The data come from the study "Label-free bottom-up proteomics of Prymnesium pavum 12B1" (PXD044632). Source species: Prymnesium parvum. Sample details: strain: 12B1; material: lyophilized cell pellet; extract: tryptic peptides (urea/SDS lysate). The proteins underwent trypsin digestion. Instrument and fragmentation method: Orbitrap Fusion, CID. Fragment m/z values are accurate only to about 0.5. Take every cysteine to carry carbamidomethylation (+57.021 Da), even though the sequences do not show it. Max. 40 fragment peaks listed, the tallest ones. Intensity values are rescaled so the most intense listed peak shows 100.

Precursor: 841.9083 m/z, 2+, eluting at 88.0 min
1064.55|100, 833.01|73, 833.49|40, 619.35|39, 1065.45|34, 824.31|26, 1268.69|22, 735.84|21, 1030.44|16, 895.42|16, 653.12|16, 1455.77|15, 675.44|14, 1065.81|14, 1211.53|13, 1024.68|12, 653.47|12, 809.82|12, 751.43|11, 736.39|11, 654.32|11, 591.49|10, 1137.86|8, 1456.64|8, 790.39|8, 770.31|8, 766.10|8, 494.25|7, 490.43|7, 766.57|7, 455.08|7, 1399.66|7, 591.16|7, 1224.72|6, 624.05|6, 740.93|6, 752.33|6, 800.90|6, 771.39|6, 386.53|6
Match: VIAMGFPSEGAEGVYR
Assignment confidence: 0.90
Modifications: none; Chemical formula: C75H115N19O23S; Calculated mass: 1681.8134 Da; Intensity explained: 52%; Cleavages seen: 7 of 15; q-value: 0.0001; Protein match: Phosphatidylinositol-3,4,5-trisphosphate 3-phosphatase (AB1Y20_013667, A0AB34IIK2); Protein positions: 485-500; Species: Prymnesium parvum; Neutral mass: 1681.802 Da; Order taken from the database: V1-I2, P7-E9, G10-E12, G13-R16
Identified fragments:
494.25 → y4
591.49 → a6
619.35 → b6
735.84 → y14^2
751.43 → y7
752.33 → y7 13C
833.01 → parent-H2O^2
1064.55 → y10
1065.45 → y10 13C
1211.53 → y11
1268.69 → y12
1399.66 → y13